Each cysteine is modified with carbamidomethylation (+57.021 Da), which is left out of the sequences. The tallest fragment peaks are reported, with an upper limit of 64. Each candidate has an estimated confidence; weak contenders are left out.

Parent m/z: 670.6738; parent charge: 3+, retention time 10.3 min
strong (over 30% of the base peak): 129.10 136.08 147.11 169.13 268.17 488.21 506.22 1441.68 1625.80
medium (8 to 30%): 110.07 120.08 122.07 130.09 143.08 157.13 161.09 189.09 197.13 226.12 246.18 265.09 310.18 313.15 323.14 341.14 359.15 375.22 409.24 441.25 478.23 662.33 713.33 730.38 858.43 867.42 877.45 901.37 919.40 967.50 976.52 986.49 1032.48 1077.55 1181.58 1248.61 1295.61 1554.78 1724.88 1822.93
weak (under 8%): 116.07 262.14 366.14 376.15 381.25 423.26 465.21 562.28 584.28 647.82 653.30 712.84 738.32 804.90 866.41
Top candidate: TSPVAIFNGHQNSTFYVK (confidence 99%)
Mods: none | Explained intensity: 47% | Bond coverage: 12 of 17 | Neutral mass: 2009.000 Da
Peak labels:
mz,ion
147.11,y1
246.18,y2
409.24,y3
858.43,y7
986.49,y8
562.28,y9^2+
647.82,y11^2+
1441.68,y12
1554.78,y13
1625.80,y14
1724.88,y15
189.09,b2
129.10,y1-H2O
130.09,y1-NH3
712.84,y12-NH3^2+
804.90,y14-NH3^2+
1248.61,b12-H2O
161.09,a2
268.17,internal PVA
110.07,imm(H)
120.08,imm(F)
136.08,imm(Y)

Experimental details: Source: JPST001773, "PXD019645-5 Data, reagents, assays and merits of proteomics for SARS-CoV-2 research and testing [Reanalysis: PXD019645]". Digested with trypsin. Instrument used: Orbitrap Fusion Lumos.